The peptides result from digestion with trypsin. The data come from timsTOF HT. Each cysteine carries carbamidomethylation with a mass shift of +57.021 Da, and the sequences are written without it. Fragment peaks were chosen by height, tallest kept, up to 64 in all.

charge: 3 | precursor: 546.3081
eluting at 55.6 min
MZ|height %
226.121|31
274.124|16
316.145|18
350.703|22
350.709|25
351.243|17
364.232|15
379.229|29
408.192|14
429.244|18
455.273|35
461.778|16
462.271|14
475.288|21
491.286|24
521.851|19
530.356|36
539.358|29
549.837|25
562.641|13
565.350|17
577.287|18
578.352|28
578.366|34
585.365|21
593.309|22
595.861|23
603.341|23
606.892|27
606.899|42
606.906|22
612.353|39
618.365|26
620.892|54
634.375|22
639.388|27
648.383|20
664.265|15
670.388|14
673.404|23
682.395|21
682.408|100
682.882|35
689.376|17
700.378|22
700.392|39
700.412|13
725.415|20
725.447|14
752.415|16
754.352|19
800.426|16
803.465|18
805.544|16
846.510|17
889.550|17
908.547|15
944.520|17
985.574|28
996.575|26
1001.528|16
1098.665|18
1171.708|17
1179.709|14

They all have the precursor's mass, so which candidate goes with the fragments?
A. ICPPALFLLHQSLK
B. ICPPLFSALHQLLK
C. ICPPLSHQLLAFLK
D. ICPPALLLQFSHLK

Select A (ICPPALFLLHQSLK). Matches (b and y ions) = 9 for A, 5 for B, 4 for C and 7 for D.

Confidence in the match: high, 99%
Explained peaks: y4+ (475.288), y5+ (612.353), y8+ (985.574), y9+ (1098.665), y9++ (549.837), y10++ (585.365), y12++ (682.408), y12+++ (455.273), b2+ (274.124), b12++ (689.376), y12-H2O++ (673.404), internal LLH (364.232), internal PPALFL (639.388)